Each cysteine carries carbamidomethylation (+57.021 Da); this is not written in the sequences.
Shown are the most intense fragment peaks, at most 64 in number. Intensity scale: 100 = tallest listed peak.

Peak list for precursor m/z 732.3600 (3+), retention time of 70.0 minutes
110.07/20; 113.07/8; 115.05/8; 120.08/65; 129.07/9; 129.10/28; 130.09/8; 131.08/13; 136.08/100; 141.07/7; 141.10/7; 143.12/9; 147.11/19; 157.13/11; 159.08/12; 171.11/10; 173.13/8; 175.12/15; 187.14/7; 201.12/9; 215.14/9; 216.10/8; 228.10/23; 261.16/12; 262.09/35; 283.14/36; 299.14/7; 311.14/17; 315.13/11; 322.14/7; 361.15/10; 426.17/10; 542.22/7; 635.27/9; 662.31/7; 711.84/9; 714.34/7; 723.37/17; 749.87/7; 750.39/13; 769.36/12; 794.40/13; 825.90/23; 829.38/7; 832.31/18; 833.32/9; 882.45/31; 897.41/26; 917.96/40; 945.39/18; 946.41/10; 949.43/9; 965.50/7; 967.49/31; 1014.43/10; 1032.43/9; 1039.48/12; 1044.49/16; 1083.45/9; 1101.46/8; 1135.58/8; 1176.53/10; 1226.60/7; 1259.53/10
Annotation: 136.08 -> imm Y | 120.08 -> imm F | 917.96 -> y_16++ | 262.09 -> b_2+ | 967.49 -> y_17++ | 882.45 -> y_15++ | 129.10 -> y_1-H2O+ | 825.90 -> y_14++ | 110.07 -> imm H | 147.11 -> y_1+ | 1039.48 -> y_9+ | 769.36 -> y_13++ | 171.11 -> internal-VA | 1176.53 -> y_10+ | 361.15 -> b_3+ | 143.12 -> internal-VA-CO | 711.84 -> y_12++ | 115.05 -> b_1+ | 130.09 -> y_1-NH3+ | 662.31 -> y_11++
Proposed sequence: [Carbamyl]-AM[Oxidation]VALIDVFHQYSGREGDK
Probability correct: 80%
Lower-ranked matches: something else - 20%

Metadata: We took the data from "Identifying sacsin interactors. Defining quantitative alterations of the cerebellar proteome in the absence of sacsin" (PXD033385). Species in the dataset: Homo sapiens and Mus musculus. Recorded for this sample: strain: C57BL/6; material: cerebellum; genotype: Sacs knockout; extract: whole tissue lysate (8 M urea); method: Orbitrap Exploris 480. Cleaved with trypsin. Fragmentation: HCD.